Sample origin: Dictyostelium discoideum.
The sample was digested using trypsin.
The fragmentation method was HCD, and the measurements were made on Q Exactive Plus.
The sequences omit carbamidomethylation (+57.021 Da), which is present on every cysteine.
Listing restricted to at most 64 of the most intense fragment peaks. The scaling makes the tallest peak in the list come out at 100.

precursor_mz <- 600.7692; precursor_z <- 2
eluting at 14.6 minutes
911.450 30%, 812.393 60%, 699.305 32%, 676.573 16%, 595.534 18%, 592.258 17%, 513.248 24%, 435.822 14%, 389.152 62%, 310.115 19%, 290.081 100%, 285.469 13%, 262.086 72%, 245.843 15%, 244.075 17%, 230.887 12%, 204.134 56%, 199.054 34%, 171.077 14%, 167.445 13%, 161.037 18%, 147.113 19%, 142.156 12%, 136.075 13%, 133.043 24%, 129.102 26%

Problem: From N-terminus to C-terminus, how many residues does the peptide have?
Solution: The peptide is 11 residues long.

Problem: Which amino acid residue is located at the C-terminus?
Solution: Lysine, K.

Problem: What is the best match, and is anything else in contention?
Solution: CEVLADHGDGK
Confidence in the match: very high, 99%

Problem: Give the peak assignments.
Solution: 129.10: y1-H2O | 133.04: a1 | 147.11: y1 | 204.13: y2 | 262.09: a2 | 290.08: b2 | 310.12: int(DHG) | 389.15: b3 | 513.25: y5 | 592.26: parent-NH3++ | 699.31: y7 | 812.39: y8 | 911.45: y9

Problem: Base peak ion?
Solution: Identity of m/z 290.081: b2 - the first 2 residues (CE), charge 1+.

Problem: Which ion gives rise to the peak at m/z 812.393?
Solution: Assignment for m/z 812.393: y8, i.e. the last 8 residues (LADHGDGK), charge 1+.

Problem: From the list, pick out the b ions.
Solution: b2 and b3.